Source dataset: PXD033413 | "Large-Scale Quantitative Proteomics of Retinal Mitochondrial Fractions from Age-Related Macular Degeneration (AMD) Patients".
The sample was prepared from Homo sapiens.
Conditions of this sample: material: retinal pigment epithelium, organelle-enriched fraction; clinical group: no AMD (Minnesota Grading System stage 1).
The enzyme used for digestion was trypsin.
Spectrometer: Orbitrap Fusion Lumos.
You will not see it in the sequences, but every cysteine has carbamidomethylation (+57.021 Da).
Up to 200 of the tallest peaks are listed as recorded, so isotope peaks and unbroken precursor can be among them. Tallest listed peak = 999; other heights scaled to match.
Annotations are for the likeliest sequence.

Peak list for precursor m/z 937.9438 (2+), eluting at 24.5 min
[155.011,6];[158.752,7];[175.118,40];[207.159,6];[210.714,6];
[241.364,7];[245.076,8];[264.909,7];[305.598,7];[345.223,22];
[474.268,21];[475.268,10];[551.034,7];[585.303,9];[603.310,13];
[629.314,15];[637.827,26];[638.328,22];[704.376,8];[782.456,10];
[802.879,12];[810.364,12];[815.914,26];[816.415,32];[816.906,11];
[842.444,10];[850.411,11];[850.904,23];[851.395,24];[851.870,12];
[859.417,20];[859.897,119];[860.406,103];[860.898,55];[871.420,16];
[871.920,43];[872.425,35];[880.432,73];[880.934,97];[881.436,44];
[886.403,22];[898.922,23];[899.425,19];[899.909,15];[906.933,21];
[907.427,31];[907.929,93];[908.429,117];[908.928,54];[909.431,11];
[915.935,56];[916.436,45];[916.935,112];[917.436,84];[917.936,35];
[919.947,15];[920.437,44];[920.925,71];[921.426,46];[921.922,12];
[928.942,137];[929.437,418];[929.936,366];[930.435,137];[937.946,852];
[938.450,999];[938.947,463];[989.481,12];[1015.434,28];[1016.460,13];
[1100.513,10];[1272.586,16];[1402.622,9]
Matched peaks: 175.118 y(1), 345.223 y(3), 474.268 y(4), 603.310 y(5), 637.827 y(10)^2, 815.914 y(13)^2, 880.432 y(14)^2, 245.076 b(2), 886.403 b(7), 1015.434 b(8), 1272.586 b(10), 850.904 b(14)^2, 585.303 y(5)-H2O, 842.444 y(7)-H2O, 629.314 y(10)-NH3^2, 871.420 y(14)-H2O^2, 871.920 y(14)-NH3^2, 928.942 precursor-H2O^2, 929.437 precursor-NH3^2, 937.946 precursor^2, 475.268 y(4) iso1, 638.328 y(10)^2 iso1, 816.415 y(13)^2 iso1, 872.425 y(14)-NH3^2 iso1, 880.934 y(14)^2 iso1, 881.436 y(14)^2 iso2, 929.936 precursor-NH3^2 iso1, 930.435 precursor-NH3^2 iso2, 938.450 precursor^2 iso1, 938.947 precursor^2 iso2
Top candidate: DELNEREETREEAVR
Est. probability: 99%
Modifications: none
Calculated mass: 1873.8766 Da
Mass error: -1.9 ppm
Organism: Homo sapiens